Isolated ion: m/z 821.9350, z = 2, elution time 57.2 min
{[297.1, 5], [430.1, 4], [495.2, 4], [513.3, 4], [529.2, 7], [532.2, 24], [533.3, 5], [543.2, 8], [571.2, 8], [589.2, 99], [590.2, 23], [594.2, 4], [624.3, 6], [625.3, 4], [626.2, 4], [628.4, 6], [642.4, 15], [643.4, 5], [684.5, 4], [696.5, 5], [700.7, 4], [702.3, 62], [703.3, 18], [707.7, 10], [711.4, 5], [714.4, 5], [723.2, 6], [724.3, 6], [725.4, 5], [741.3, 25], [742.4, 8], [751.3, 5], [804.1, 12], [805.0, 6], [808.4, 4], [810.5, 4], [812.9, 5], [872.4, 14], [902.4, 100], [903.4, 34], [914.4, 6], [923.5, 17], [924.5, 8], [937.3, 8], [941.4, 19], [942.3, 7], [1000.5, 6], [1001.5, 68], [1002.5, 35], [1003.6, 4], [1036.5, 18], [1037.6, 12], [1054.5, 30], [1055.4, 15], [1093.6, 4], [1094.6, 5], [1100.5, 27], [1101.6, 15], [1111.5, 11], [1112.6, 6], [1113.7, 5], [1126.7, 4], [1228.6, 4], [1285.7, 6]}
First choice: IDEGQVVSIIGPSGSGK (near certain)
PTMs: none
Chemical formula: C70H119N19O26
Precursor error: -1.2 ppm
Explained intensity: 82%
Cleavages seen: 9 of 16
Order not shown by the fragments: I1-D2, S8-I9, P12-K17
Annotated peaks: y6 = 532.2 | y7 = 589.2 | y8 = 702.3 | y10 = 902.4 | y11 = 1001.5 | y12 = 1100.5 | y13 = 1228.6 | y14 = 1285.7 | y15²⁺ = 707.7 | b5 = 543.2 | b6 = 642.4 | b7 = 741.3 | b9 = 941.4 | b10 = 1054.5 | b11 = 1111.5 | y7-H2O = 571.2 | b6-H2O = 624.3 | b7-H2O = 723.2 | b9-H2O = 923.5 | b10-H2O = 1036.5 | b11-H2O = 1093.6 | b11-NH3 = 1094.6 | p-H2O²⁺ = 812.9 | y6 iso1 = 533.3 | y7 iso1 = 590.2 | y8 iso1 = 703.3 | b7 iso1 = 742.4 | y10 iso1 = 903.4 | b9 iso1 = 942.3 | y11 iso1 = 1002.5 | b10-H2O iso1 = 1037.6 | b10 iso1 = 1055.4 | y12 iso1 = 1101.6 | b11 iso1 = 1112.6

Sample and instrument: Protein digestion was performed with trypsin. Spectra were acquired by CID fragmentation; the instrument was LTQ Orbitrap Velos. Low-resolution MS/MS; allow 0.5 m/z on fragment masses.